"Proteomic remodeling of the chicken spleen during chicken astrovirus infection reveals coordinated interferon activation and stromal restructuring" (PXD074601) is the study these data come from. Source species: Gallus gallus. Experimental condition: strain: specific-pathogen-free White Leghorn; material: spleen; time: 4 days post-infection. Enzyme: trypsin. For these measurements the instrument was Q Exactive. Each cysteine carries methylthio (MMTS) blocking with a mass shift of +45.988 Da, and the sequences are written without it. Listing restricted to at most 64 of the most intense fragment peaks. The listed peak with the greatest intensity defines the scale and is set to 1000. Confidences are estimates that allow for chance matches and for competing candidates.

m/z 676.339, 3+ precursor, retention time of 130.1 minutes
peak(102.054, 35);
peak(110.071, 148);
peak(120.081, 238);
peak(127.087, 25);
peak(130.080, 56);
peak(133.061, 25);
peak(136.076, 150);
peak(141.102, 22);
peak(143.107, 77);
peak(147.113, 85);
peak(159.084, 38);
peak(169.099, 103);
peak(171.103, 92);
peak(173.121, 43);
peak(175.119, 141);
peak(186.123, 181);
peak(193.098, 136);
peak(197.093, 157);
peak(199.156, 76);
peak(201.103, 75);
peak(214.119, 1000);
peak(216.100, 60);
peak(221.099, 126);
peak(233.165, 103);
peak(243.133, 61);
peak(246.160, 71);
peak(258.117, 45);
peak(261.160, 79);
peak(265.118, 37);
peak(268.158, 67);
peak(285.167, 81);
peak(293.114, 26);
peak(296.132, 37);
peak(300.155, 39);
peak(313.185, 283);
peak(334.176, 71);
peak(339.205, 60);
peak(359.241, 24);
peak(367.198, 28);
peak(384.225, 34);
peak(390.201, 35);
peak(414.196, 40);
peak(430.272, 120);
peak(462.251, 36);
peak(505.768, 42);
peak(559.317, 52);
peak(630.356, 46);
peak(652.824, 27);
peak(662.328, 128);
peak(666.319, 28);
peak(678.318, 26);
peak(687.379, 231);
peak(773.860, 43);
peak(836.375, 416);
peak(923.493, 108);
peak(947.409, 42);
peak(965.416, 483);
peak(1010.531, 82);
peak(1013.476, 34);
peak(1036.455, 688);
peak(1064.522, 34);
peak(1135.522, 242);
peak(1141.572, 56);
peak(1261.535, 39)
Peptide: GYIFLEYMSPSHAVDAVK (90%)
Explained intensity: 17%
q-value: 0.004
Organism: Gallus gallus
Observed mass: 2025.995 Da
Peak annotations:
* 102.054 = immonium E
* 110.071 = immonium H
* 120.081 = immonium F
* 136.076 = immonium Y
* 147.113 = y(1)
* 193.098 = a(2)
* 334.176 = b(3)
* 462.251 = y(9)++
* 505.768 = y(10)++
* 652.824 = y(12)++
* 923.493 = y(9)
* 1010.531 = y(10)
* 1141.572 = y(11)
Apparently also in the isolation window: VNVAECGAEALAR [z=2] - y(1) 175.119, b(2) 214.119, b(3) 313.185, y(3) 359.241, b(4) 384.225, y(5) 559.317, y(6) 630.356, y(7) 687.379, y(8) 836.375, y(9) 965.416, y(10) 1036.455, y(11) 1135.522